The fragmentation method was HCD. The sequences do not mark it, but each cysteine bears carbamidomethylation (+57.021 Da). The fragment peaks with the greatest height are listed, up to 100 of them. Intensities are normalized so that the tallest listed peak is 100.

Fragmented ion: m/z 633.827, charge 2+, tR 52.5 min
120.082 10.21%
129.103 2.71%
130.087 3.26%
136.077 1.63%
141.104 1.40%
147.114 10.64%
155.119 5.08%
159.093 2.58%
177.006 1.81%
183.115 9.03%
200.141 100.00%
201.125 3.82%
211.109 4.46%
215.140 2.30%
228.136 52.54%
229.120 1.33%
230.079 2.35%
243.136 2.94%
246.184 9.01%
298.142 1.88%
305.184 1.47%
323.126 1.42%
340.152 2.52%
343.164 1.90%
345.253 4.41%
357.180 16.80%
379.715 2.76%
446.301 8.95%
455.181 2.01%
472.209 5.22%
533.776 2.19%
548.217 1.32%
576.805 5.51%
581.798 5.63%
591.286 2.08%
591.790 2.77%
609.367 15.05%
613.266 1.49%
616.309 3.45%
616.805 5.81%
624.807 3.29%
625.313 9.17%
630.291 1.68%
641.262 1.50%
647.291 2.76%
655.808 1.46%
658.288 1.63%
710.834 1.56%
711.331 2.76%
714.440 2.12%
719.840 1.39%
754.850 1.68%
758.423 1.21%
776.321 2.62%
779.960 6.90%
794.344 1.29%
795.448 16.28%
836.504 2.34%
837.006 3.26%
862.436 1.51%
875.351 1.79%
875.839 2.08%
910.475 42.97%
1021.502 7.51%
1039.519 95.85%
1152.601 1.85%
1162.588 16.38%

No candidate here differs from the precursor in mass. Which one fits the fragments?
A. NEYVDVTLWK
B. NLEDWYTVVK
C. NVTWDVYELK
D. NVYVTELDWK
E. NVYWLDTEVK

The answer is B, NLEDWYTVVK. The b and y ions that match come to 3 for A, 15 for B, 3 for C, 3 for D and 4 for E.

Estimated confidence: almost certain, 99%
Fragment matches: 147.114 -> y1 | 246.184 -> y2 | 345.253 -> y3 | 446.301 -> y4 | 609.367 -> y5 | 305.184 -> y5²⁺ | 795.448 -> y6 | 910.475 -> y7 | 1039.519 -> y8 | 1152.601 -> y9 | 576.805 -> y9²⁺ | 228.136 -> b2 | 357.180 -> b3 | 472.209 -> b4 | 658.288 -> b5 | 129.103 -> y1-H2O | 130.087 -> y1-NH3 | 1021.502 -> y8-H2O | 211.109 -> b2-NH3 | 340.152 -> b3-NH3 | 455.181 -> b4-NH3 | 641.262 -> b5-NH3 | 200.141 -> a2 | 630.291 -> a5 | 625.313 -> precursor-NH3²⁺ | 183.115 -> int TV-H2O | 201.125 -> int TV | 215.140 -> int LE-CO | 243.136 -> int LE | 136.077 -> imm. Y | 159.093 -> imm. W